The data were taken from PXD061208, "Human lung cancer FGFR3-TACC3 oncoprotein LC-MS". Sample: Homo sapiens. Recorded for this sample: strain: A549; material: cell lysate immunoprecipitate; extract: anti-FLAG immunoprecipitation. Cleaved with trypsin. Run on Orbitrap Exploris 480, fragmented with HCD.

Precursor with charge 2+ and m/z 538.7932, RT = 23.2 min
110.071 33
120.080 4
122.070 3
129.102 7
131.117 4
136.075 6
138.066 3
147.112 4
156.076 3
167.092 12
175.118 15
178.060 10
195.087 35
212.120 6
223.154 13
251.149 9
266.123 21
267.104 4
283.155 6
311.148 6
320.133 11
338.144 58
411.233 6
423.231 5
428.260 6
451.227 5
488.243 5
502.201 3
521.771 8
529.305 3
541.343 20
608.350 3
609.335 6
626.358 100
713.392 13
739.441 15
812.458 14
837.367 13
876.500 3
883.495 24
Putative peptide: AEHIPSGPLR [99%]
Elemental formula: C47H77N15O14; Theoretical neutral mass: 1075.5774 Da; Bond coverage: 5 of 9; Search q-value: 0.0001; Source protein: Protein PRRC2C (PRRC2C, Q9Y520); Location: 1228-1237
Explained peaks: 626.358 is y6; 338.144 is b3; 110.071 is imm H; 739.441 is y7; 175.118 is y1; 223.154 is HI-CO internal; 320.133 is b3-H2O; 251.149 is HI internal; 609.335 is y6-NH3; 423.231 is a4; 451.227 is b4; 608.350 is y6-H2O; 876.500 is y8; 529.305 is y5